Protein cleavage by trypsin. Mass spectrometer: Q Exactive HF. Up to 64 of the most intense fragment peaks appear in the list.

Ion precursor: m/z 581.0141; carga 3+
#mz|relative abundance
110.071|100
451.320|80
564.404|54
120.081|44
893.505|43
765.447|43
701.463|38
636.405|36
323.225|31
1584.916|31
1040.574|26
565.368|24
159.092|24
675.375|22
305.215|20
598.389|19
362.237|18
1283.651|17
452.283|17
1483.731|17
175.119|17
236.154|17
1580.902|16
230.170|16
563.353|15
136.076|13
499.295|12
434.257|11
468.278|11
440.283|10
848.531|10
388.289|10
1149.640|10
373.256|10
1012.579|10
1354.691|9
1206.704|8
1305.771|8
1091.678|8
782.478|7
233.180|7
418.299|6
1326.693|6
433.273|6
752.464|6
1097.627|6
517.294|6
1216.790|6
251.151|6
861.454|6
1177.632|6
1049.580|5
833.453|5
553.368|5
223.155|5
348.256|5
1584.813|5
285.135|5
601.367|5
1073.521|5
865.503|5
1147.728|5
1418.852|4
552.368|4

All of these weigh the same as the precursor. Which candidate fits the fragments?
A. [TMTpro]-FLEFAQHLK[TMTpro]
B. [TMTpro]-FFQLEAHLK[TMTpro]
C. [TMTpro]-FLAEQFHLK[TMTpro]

Answer: C

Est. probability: 99%
Ion assignments:
mz,ion
451.320,y1
564.404,y2
701.463,y3
848.531,y4
452.283,b1
565.368,b2
636.405,b3
765.447,b4
893.505,b5
1040.574,b6
1177.632,b7
1012.579,a6
1149.640,a7
223.155,internal HL-CO
251.151,internal HL
285.135,internal FH
110.071,immonium H
120.081,immonium F
305.215,cleaved tag